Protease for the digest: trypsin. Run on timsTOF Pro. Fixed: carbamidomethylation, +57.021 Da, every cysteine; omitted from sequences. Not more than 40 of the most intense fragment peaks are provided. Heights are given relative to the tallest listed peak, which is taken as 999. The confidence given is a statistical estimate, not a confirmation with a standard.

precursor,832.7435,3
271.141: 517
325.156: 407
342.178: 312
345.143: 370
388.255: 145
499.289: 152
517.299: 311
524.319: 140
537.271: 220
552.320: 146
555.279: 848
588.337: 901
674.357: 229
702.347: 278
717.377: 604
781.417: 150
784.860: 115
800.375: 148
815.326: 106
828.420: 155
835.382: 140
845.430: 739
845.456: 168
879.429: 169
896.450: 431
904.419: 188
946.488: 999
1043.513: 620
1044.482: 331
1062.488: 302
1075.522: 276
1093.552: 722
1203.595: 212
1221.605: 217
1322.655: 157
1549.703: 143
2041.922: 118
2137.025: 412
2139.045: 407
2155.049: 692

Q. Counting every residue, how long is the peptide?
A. Residues: 22.

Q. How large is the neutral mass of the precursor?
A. (m/z − 1.00728) × 3 = 2495.209 Da.

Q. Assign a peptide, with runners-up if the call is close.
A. {"AQAAPLTQDFMTQFTQEAEQLK": "confident, 99%"}

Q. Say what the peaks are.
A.
- 388.26: y3
- 517.30: y4
- 588.34: y5
- 717.38: y6
- 845.43: y7
- 946.49: y8
- 1093.55: y9
- 1221.61: y10
- 1322.66: y11
- 2155.05: y18
- 271.14: b3
- 342.18: b4
- 552.32: b6
- 781.42: b8
- 896.45: b9
- 1043.51: b10
- 499.29: y4-H2O
- 828.42: y7-NH3
- 1075.52: y9-H2O
- 1203.60: y10-H2O
- 2137.03: y18-H2O
- 325.16: b4-NH3
- 879.43: b9-NH3
- 524.32: a6
- 345.14: TQD internal
- 555.28: PLTQD internal
- 702.35: PLTQDF internal

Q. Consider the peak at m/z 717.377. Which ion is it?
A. The peak at m/z 717.377 is y6: the last 6 residues (EAEQLK), charge 1+.